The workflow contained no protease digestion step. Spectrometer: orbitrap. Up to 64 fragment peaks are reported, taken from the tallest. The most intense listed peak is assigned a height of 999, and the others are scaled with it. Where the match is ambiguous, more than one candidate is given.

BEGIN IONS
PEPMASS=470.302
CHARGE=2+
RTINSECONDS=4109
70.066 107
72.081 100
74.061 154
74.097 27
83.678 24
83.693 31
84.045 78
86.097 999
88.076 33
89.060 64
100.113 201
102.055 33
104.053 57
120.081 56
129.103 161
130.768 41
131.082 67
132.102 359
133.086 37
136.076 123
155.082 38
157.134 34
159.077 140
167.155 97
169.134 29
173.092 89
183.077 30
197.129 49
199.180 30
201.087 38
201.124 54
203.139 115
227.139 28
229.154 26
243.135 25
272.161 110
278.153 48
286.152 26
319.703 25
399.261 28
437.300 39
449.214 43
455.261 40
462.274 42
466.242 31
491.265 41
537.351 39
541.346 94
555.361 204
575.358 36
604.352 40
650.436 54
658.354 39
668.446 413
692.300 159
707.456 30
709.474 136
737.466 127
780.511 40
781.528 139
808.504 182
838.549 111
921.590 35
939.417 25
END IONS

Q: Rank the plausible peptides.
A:
- TGLIRPVAL 99%

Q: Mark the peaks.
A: immonium L/I at 86.10 | y6 at 668.45 | y1 at 132.10 | y5 at 555.36 | b8 at 808.50 | a1 at 74.06 | b2 at 159.08 | y7 at 781.53 | a7 at 709.47 | b7 at 737.47 | y2 at 203.14 | y8 at 838.55 | b3 at 272.16 | immonium P at 70.07 | immonium V at 72.08 | b5 at 541.35 | a2 at 131.08 | internal PV at 197.13 | a8 at 780.51 | internal PV-CO at 169.13 | y4 at 399.26 | b6++ at 319.70

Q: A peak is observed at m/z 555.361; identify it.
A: Ion y5 is the peak at m/z 555.361: the last 5 residues (RPVAL), charge 1+.

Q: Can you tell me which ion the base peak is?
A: mz=86.097; ion=immonium L/I; description=the immonium ion of leucine or isoleucine